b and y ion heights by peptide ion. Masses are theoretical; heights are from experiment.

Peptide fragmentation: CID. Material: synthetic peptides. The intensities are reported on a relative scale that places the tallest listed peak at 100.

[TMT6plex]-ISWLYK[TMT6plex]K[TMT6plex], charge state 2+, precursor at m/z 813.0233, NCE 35
343.254  27% = b1
376.276  26% = y1
430.286  30% = b2
505.344  9% = y4++
598.384  31% = y5++
616.366  41% = b3
625.389  29% = b6++
641.900  52% = y6++
729.450  51% = b4
733.534  61% = y2
892.513  22% = b5
896.597  82% = y3
1009.681  57% = y4
1195.760  33% = y5
1249.771  24% = b6
1282.792  100% = y6

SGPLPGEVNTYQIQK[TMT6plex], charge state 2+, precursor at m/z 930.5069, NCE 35
355.198  10% = b4
376.276  49% = y1
452.250  6% = b5
504.334  39% = y2
509.272  2% = b6
562.319  5% = y7++
611.853  5% = y8++
617.418  39% = y3
638.314  16% = b7
676.375  3% = y9++
704.885  3% = y10++
737.383  27% = b8
745.477  100% = y4
809.954  5% = y12++
851.426  11% = b9
858.480  75% = y13++
886.991  12% = y14++
908.540  45% = y5
952.473  8% = b10
1009.588  15% = y6
1115.537  9% = b11
1123.631  42% = y7
1222.699  23% = y8
1243.595  12% = b12
1351.742  3% = y9
1356.679  9% = b13
1408.763  4% = y10
1484.738  2% = b14
1505.816  32% = y11

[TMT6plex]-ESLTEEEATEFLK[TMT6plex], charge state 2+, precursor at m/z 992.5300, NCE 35
359.213  37% = b1
376.276  67% = y1
446.245  41% = b2
489.360  42% = y2
559.329  47% = b3
598.324  1% = y8++
636.428  100% = y3
660.377  40% = b4
765.471  44% = y4
789.419  84% = b5
866.518  64% = y5
918.462  83% = b6
937.556  94% = y6
1047.504  93% = b7
1066.598  72% = y7
1118.542  61% = b8
1195.641  78% = y8
1219.589  31% = b9
1324.683  48% = y9
1348.632  67% = b10
1425.731  76% = y10
1495.700  54% = b11
1538.815  21% = y11
1608.784  60% = b12
1625.847  54% = y12

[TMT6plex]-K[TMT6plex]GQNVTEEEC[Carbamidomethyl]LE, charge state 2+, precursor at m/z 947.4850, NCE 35
421.175  2% = y3
543.837  8% = b6++
587.428  10% = b1
608.359  29% = b7++
644.450  2% = b2
672.880  36% = b8++
679.260  1% = y5
737.401  63% = b9++
772.508  21% = b3
808.303  11% = y6
817.416  100% = b10++
873.958  48% = b11++
886.551  9% = b4
909.351  2% = y7
985.620  12% = b5
1086.667  7% = b6
1215.710  9% = b7
1307.542  1% = y11
1344.752  7% = b8
1473.795  8% = b9

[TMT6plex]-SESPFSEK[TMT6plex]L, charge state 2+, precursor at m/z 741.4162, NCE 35
317.202  12% = b1
446.245  56% = b2
475.281  2% = y6++
489.360  46% = y2
533.277  45% = b3
618.402  9% = y3
630.330  1% = b4
675.869  100% = b8++
705.434  19% = y4
777.398  15% = b5
852.503  8% = y5
864.430  10% = b6
949.556  76% = y6
993.473  36% = b7
1036.588  61% = y7
1165.630  14% = y8

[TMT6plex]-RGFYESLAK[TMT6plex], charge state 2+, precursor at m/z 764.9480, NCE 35
376.276  49% = y1
377.216  8% = b4++
386.271  25% = b1
441.737  3% = b5++
443.293  6% = b2
447.313  27% = y2
541.795  1% = b7++
543.805  1% = y7++
560.397  16% = y3
572.316  6% = y8++
577.314  9% = b8++
590.361  7% = b3
647.429  100% = y4
753.424  10% = b4
776.472  8% = y5
882.467  64% = b5
939.535  15% = y6
969.499  7% = b6
1082.583  18% = b7
1086.603  13% = y7
1143.625  72% = y8
1153.620  35% = b8

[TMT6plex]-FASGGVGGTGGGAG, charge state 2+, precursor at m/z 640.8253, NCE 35
261.119  6% = y4
318.141  10% = y5
377.239  10% = b1
419.188  6% = y6
448.276  23% = b2
476.210  16% = y7
533.231  58% = y8
535.308  26% = b3
592.329  16% = b4
649.351  6% = b5
689.321  3% = y10
746.343  10% = y11
748.419  100% = b6
805.441  26% = b7
833.375  10% = y12
862.462  13% = b8
904.412  6% = y13
963.510  19% = b9
1020.531  16% = b10
1077.553  10% = b11
1134.574  3% = b12

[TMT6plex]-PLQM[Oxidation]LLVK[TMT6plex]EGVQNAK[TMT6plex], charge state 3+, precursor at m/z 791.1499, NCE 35
376.276  60% = y1
666.406  20% = y8++
689.414  40% = y4
699.451  40% = b8++
715.401  20% = b4
763.973  100% = b9++
772.482  60% = y10++
829.024  40% = y11++
842.018  20% = b11++
845.504  40% = y6
963.068  40% = b13++
966.571  20% = y13++
998.587  40% = b14++

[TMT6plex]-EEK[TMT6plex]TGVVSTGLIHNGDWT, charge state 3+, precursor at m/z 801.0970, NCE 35
359.213  1% = b1
473.784  3% = b4++
488.255  1% = b2
502.295  2% = b5++
551.829  7% = b6++
557.270  1% = y10++
592.236  4% = y5
600.786  3% = y11++
601.363  11% = b7++
644.879  6% = b8++
650.320  2% = y12++
695.403  5% = b9++
699.854  100% = y13++
723.914  19% = b10++
728.365  8% = y14++
729.295  14% = y6
778.889  2% = y15++
780.456  59% = b11++
836.998  42% = b12++
842.379  2% = y7
845.513  1% = b3
905.527  15% = b13++
946.561  1% = b4
955.463  2% = y8
957.518  3% = y16++
962.549  2% = b14++
991.060  1% = b15++
1003.582  1% = b5
1012.485  2% = y9
1048.573  8% = b16++
1113.532  5% = y10
1141.613  1% = b17++
1200.564  2% = y11
1201.719  3% = b7
1299.633  1% = y12
1446.820  2% = b10

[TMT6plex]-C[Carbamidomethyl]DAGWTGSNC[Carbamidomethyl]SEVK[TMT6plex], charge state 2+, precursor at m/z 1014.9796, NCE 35
376.276  48% = y1
390.201  11% = b1
475.344  27% = y2
505.228  100% = b2
576.265  21% = b3
604.387  6% = y3
605.800  6% = y9++
633.286  30% = b4
691.419  15% = y4
698.840  48% = y10++
819.366  45% = b5
820.383  20% = y13++
851.449  14% = y5
920.413  27% = b6
965.492  15% = y6
977.435  12% = b7
1052.524  12% = y7
1064.467  8% = b8
1109.546  48% = y8
1178.510  11% = b9
1210.594  53% = y9
1338.540  8% = b10
1396.673  36% = y10
1425.573  4% = b11
1453.694  23% = y11
1524.731  41% = y12
1554.615  20% = b12
1639.758  9% = y13
1653.683  22% = b13

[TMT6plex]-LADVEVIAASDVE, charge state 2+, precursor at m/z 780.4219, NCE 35
247.129  5% = y2
343.254  23% = b1
414.291  14% = b2
449.188  18% = y4
520.225  23% = y5
529.318  14% = b3
591.262  95% = y6
628.387  27% = b4
704.346  23% = y7
757.429  59% = b5
803.415  14% = y8
856.498  36% = b6
932.457  23% = y9
969.582  100% = b7
1031.526  18% = y10
1040.619  36% = b8
1111.656  41% = b9
1198.688  14% = b10
1217.590  9% = y12
1313.715  27% = b11

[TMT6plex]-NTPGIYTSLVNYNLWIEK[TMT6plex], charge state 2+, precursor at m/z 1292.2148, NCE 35
376.276  20% = y1
445.261  63% = b2
505.318  61% = y2
542.314  3% = b3
599.335  38% = b4
618.402  64% = y3
712.419  66% = b5
804.482  98% = y4
875.482  65% = b6
917.566  54% = y5
936.509  5% = y13++
976.530  45% = b7
1021.562  17% = y15++
1031.609  85% = y6
1063.562  45% = b8
1070.088  27% = y16++
1120.612  7% = y17++
1176.646  67% = b9
1194.672  62% = y7
1275.715  80% = b10
1308.715  100% = y8
1389.758  33% = b11
1407.783  68% = y9
1520.867  32% = y10
1552.821  25% = b12
1607.899  40% = y11
1666.864  32% = b13
1708.947  36% = y12
1779.948  41% = b14
1872.010  38% = y13
1966.027  24% = b15
1985.094  3% = y14

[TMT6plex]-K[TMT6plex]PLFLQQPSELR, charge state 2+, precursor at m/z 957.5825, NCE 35
288.203  4% = y2
559.304  13% = y9++
587.428  52% = b1
593.392  4% = b6++
601.330  10% = y5
657.421  11% = b7++
684.481  1% = b2
729.389  4% = y6
749.463  2% = b9++
797.565  5% = b3
813.985  6% = b10++
857.448  6% = y7
870.527  4% = b11++
944.633  5% = b4
970.532  6% = y8
1057.717  7% = b5
1117.600  7% = y9
1185.776  9% = b6
1230.684  2% = y10
1313.835  16% = b7
1327.737  100% = y11
1626.962  7% = b10
1740.046  6% = b11